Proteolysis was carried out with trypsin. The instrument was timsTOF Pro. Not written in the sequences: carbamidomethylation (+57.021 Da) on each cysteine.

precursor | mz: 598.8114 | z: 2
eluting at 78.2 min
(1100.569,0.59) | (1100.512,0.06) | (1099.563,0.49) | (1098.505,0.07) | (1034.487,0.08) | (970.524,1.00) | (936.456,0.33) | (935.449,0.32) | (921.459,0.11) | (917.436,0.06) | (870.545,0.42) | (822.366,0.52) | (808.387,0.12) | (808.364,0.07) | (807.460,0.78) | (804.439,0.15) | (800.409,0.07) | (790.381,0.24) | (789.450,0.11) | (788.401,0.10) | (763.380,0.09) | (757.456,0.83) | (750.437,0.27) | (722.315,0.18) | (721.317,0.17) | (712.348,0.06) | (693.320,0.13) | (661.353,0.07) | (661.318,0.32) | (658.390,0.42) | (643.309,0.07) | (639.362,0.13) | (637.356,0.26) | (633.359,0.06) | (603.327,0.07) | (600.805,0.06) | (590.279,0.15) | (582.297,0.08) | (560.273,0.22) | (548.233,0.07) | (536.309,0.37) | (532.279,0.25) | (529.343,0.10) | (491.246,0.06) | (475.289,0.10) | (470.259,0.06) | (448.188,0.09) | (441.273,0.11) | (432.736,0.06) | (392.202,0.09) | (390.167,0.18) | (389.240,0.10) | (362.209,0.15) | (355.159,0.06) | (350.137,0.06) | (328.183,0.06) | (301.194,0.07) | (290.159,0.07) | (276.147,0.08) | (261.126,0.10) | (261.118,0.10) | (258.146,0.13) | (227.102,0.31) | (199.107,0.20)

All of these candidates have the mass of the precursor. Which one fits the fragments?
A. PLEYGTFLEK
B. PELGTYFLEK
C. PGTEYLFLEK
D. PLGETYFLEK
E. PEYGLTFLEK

PEYGLTFLEK (E).

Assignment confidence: 0.99
Explained peaks: 389.240 y3 | 536.309 y4 | 637.356 y5 | 750.437 y6 | 807.460 y7 | 970.524 y8 | 1099.563 y9 | 227.102 b2 | 390.167 b3 | 560.273 b5 | 661.318 b6 | 808.387 b7 | 921.459 b8 | 258.146 y2-H2O | 789.450 y7-H2O | 643.309 b6-H2O | 790.381 b7-H2O | 199.107 a2 | 532.279 a5 | 350.137 int. EYG | 362.209 int. LTF | 475.289 int. LTFL | 491.246 int. TFLE | 1100.569 y9 isotope